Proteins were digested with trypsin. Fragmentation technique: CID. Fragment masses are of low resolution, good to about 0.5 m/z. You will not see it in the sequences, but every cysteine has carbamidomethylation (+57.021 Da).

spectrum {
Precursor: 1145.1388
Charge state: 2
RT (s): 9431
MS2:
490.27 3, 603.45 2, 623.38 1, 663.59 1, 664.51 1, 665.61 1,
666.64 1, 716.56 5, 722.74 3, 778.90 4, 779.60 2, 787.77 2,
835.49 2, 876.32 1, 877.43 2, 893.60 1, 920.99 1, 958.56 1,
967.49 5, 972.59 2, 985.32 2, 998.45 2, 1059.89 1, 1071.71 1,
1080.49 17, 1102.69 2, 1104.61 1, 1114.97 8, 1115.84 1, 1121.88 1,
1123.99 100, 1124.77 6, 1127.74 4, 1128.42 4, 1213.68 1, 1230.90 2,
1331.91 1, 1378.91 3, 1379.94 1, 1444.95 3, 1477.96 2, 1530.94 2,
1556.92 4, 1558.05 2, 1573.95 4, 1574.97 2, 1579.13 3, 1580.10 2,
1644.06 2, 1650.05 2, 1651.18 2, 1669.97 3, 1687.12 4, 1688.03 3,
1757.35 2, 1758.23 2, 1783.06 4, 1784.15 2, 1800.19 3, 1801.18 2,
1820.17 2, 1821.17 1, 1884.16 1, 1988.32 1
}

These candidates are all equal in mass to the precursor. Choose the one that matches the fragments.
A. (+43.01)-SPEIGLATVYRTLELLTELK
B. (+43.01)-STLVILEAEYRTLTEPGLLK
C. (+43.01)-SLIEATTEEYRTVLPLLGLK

Which one? A, (+43.01)-SPEIGLATVYRTLELLTELK.

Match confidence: 85%
Assignments: y(4) = 490.27, y(5) = 603.45, y(6) = 716.56, y(19)²⁺ = 1080.49, y(11) = 1378.91, y(11) 13C = 1379.94, b(13) = 1444.95, b(14)-NH3 = 1556.92, b(14)-NH3 13C = 1558.05, b(14) = 1573.95, b(14) 13C = 1574.97, y(13) = 1579.13, y(13) 13C = 1580.10, b(15)-NH3 = 1669.97, b(15) = 1687.12, b(15) 13C = 1688.03, b(16)-NH3 = 1783.06, b(16)-NH3 13C = 1784.15, b(16) = 1800.19, b(16) 13C = 1801.18, y(16) = 1820.17, y(16) 13C = 1821.17